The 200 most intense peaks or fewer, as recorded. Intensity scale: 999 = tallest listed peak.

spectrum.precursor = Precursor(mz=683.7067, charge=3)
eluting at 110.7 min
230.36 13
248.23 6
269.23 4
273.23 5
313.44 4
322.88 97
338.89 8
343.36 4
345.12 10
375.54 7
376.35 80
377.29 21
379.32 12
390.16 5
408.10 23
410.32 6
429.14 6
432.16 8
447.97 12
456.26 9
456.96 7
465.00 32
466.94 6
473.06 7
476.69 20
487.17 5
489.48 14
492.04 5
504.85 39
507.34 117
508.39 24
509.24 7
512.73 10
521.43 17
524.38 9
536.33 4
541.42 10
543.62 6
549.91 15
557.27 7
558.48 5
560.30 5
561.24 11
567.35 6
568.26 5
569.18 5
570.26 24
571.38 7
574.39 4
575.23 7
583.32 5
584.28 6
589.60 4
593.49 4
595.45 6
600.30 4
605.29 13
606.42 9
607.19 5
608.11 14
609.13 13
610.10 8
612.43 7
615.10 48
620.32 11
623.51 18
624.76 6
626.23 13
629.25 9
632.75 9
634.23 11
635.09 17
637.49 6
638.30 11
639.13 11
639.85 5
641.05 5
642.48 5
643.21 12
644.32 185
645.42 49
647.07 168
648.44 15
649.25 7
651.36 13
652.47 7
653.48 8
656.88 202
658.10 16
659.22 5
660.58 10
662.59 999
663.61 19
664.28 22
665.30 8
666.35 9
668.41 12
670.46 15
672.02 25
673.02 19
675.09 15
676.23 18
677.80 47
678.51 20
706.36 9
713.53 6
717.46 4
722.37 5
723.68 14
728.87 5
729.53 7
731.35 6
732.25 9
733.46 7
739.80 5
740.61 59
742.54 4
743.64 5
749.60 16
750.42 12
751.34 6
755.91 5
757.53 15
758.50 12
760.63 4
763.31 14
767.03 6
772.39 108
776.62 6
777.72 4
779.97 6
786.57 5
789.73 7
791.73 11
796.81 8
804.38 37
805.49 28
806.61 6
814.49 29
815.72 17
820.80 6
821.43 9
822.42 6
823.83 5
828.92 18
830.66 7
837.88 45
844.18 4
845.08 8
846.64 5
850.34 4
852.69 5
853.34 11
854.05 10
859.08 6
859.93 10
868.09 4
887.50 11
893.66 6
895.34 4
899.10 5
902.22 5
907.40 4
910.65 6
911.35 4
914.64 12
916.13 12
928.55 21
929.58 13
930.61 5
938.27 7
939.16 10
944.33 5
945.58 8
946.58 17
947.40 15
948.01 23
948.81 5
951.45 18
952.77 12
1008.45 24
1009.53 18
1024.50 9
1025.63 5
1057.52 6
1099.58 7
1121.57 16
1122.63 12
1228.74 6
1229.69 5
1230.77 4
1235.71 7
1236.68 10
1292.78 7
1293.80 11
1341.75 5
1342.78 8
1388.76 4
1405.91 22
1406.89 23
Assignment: (+229.16)-DM(+15.99)LAQFGLNGIHMK(+229.16) [99%]
Modifications: a TMT 6/10/11-plex tag on the N-terminus, oxidation on M2 and a TMT 6/10/11-plex tag on K14
Elemental formula: C85[13C]8H151N21[15N]2O24S2
Share of listed intensity explained: 29%
Backbone bonds with an ion: 8 of 13
Organism: Paratrimastix pyriformis
Order not fixed by the main ion series: D1-Q5, F6-G7
Matched peaks: 322.88 -> y3++, 376.35 -> y1, 377.29 -> y1 M+1, 465.00 -> y6++, 504.85 -> b7++, 507.34 -> y2, 508.39 -> y2 M+1, 644.32 -> y3, 645.42 -> y3 M+1, 647.07 -> b10++, 677.80 -> p-H2O+++, 772.39 -> b12++, 804.38 -> b5, 814.49 -> y5, 837.88 -> b13++, 928.55 -> y6, 929.58 -> y6 M+1, 1008.45 -> b7, 1009.53 -> b7 M+1, 1405.91 -> b11, 1406.89 -> b11 M+1

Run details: The biological material was derived from Paratrimastix pyriformis. Sample details: material: cells; tmt channels: differential centrifugation subcellular fractions (LOPIT). Protein digestion was performed with trypsin. Which instrument and fragmentation? Orbitrap Fusion and CID. The fragment scans are low resolution (about ±0.5 m/z).